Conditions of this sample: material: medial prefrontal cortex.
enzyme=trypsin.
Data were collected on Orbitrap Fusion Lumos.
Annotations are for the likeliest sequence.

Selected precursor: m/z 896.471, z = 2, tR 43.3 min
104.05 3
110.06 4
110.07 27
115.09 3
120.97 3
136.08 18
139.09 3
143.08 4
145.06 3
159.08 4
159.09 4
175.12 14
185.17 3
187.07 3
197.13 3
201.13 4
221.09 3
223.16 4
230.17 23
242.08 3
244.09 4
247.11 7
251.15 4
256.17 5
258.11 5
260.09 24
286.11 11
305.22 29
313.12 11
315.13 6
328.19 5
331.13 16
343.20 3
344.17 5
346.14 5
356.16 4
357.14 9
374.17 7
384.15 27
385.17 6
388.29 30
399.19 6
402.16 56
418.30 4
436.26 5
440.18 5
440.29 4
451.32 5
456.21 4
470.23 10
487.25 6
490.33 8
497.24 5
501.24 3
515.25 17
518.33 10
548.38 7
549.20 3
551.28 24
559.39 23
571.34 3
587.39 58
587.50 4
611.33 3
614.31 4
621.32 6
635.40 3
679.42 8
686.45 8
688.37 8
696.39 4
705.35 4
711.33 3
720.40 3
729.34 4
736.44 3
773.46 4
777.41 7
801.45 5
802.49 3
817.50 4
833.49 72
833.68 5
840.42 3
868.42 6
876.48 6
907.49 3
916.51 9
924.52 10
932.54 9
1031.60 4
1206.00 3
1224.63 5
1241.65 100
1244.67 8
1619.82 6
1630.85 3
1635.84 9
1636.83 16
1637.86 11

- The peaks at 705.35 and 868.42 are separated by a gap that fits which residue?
  The spacing of 163.07 matches tyrosine (Y), whose residue mass is 163.06.

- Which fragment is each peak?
  - 175.12: y1
- 571.34: y4
- 924.52: y8
- 1241.65: y11
- 621.32: y11++
- 436.26: b1
- 551.28: b2
- 705.35: b4
- 868.42: b5
- 344.17: y2-NH3
- 611.33: y5-NH3
- 907.49: y8-NH3
- 1224.63: y11-NH3
- 840.42: a5
- 104.05: imm. M
- 136.08: imm. Y
- 159.09: imm. W
- 305.22: intact tag

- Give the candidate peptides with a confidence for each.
  #1 (tmtpro)-MDPGYPAQGPLWR (95%)

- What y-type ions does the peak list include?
  y1, y4, y8 and y11.

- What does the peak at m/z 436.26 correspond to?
  Identity of m/z 436.26: b1 - the first residue (M), charge 1+.

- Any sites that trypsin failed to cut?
  No missed sites.

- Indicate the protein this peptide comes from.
  Matrix metalloproteinase-17 (Mmp17, Q9R0S3), residues 465 to 477.